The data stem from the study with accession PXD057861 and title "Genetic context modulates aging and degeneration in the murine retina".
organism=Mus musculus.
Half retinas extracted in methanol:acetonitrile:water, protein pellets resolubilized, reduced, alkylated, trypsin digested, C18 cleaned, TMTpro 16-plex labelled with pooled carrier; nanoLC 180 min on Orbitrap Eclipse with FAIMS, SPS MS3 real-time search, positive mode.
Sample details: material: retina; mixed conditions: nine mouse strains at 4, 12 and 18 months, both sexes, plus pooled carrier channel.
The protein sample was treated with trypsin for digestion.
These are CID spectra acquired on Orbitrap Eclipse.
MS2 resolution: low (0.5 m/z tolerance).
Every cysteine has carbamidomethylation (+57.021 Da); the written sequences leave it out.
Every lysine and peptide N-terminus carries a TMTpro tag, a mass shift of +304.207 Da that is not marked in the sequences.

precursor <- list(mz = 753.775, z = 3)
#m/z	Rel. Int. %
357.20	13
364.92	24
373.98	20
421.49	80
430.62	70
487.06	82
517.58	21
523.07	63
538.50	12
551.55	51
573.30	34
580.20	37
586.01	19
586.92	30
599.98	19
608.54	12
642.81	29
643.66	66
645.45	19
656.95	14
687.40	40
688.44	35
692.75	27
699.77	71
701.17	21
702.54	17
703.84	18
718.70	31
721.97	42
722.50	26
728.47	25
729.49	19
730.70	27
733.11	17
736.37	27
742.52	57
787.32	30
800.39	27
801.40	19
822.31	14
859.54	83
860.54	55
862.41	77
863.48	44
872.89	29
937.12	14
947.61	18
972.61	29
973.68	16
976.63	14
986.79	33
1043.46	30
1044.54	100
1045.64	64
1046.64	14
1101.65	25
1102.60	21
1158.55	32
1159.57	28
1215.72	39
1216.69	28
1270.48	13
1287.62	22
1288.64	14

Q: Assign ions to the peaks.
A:
y(9)^2: 523.07
y(5): 573.30
y(10)^2: 580.20
b(8)^2: 608.54
b(3): 645.45
b(9)^2: 656.95
y(6): 687.40
y(12)^2: 701.17
b(4)-18: 728.47
b(10)^2: 730.70
y(7): 800.39
b(5): 859.54
b(5) 13C: 860.54
b(14)^2: 937.12
y(8): 947.61
b(6): 972.61
b(6) 13C: 973.68
b(15)^2: 986.79
b(16)^2: 1043.46
y(9): 1044.54
y(9) 13C: 1045.64
b(7): 1101.65
b(7) 13C: 1102.60
y(10): 1158.55
y(10) 13C: 1159.57
b(8): 1215.72
b(8) 13C: 1216.69
y(11): 1287.62
y(11) 13C: 1288.64

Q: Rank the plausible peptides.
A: LVQTIIENPFLNGEVIR
Assignment confidence: near certain, 99%

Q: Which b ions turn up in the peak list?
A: b3, b5, b6, b7, b8, b9, b10, b14, b15 and b16.

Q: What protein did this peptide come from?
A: 3-hydroxyacyl-CoA dehydrogenase type-2 (Hsd17b10, O08756), residues 236 to 252.

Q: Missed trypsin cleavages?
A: Zero missed sites.

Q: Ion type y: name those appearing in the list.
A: y5, y6, y7, y8, y9, y10, y11 and y12.